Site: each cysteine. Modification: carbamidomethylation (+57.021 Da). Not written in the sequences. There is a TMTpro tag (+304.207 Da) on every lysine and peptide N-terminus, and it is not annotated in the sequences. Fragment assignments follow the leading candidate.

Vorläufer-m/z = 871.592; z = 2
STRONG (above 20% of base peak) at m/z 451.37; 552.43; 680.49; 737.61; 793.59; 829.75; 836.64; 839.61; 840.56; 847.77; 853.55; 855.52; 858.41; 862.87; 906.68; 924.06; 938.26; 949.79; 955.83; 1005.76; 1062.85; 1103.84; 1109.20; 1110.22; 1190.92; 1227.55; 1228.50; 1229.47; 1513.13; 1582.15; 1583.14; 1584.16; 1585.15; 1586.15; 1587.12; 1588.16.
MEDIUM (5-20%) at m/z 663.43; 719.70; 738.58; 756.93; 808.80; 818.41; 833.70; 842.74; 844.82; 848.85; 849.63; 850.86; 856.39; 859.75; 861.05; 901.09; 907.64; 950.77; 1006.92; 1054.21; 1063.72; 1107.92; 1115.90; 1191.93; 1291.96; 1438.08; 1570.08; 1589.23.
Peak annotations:
  451.37 y1
  552.43 y2
  680.49 y3
  793.59 y4
  906.68 y5
  1005.76 y6
  737.61 b1
  836.64 b2
  949.79 b3
  1062.85 b4
  1190.92 b5
  1291.96 b6
  663.43 y3-NH3
  808.80 a2
  862.87 p-H2O²⁺
  738.58 b1 13C
  907.64 y5 13C
  950.77 b3 13C
  1006.92 y6 13C
  1063.72 b4 13C
  1191.93 b5 13C
Peptide: KVLIQTK
Assignment confidence: 99%
Other contenders: none
PTMs: only the fixed ones; Chemical formula: C62[13C]21H147N13[15N]6O19; Bond coverage: 6 of 6; From protein: Heat shock protein 75 kDa, mitochondrial (TRAP1, Q12931); Location: 369-375; Order not fixed by the main ion series: none

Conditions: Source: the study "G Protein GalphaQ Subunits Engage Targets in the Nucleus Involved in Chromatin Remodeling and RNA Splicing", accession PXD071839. Sample from Homo sapiens. The digesting enzyme was trypsin. The measurements used Orbitrap Fusion as the mass spectrometer and CID for fragmentation. Fragments were measured at unit resolution, so match them within 0.5 m/z.